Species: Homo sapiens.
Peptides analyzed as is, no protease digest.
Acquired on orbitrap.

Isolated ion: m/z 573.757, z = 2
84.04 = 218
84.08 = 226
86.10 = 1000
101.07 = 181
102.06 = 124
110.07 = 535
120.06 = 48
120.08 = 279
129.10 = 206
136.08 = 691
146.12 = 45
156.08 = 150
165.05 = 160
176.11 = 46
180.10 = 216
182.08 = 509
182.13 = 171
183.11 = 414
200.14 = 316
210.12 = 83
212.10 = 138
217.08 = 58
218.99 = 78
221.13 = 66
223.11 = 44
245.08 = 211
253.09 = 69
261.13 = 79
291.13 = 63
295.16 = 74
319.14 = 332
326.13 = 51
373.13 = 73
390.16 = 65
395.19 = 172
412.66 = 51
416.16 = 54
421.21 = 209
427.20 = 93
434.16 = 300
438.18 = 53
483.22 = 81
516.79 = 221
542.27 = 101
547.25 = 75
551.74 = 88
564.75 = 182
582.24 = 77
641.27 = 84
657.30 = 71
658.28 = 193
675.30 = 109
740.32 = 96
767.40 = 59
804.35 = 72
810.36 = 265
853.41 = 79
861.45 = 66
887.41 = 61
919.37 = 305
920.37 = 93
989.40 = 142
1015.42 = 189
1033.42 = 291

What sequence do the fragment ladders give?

The precursor sits at m/z 573.757 with charge 2+, so the neutral mass is 1145.499 Da.

y ions, from the C-terminus, starting at water plus a proton (19.018):
y1 182.08: +163.06 = Y
y2 319.14: +137.06 = H
y3 434.16: +115.02 = D
y4 547.25: +113.09 = L/I
y5 675.30: +128.05 = Q
y6 804.35: +129.05 = E
y7 919.37: +115.02 = D
Going from the last y ion to the whole peptide (MH+): 227.14 = tentatively A + R, or L/I + N, or Q + V, order unknown

These singly charged ions give only part of the sequence: {227.14}DEQLDHY. Each L may be isoleucine.

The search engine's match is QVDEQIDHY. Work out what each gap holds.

The gap of 227.14 is QV, calculated 227.127.
Peptide mass: 1145.499 Da (calculated).

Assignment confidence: very strong, 99%
Ions assigned: imm(E-H2O) = 84.04; imm(L/I) = 86.10; a1 = 101.07; imm(E) = 102.06; imm(H) = 110.07; imm(Y) = 136.08; y1 = 182.08; a2 = 200.14; b2-H2O = 210.12; int. DE-CO = 217.08; int. DE = 245.08; int. DH = 253.09; y2 = 319.14; b3-NH3 = 326.13; y3-H2O = 416.16; y3 = 434.16; b8²⁺ = 483.22; y4 = 547.25; prec-H2O²⁺ = 564.75; b5-H2O = 582.24; y5-H2O = 657.30; y5-NH3 = 658.28; y5 = 675.30; y6 = 804.35; b7-H2O = 810.36; y7 = 919.37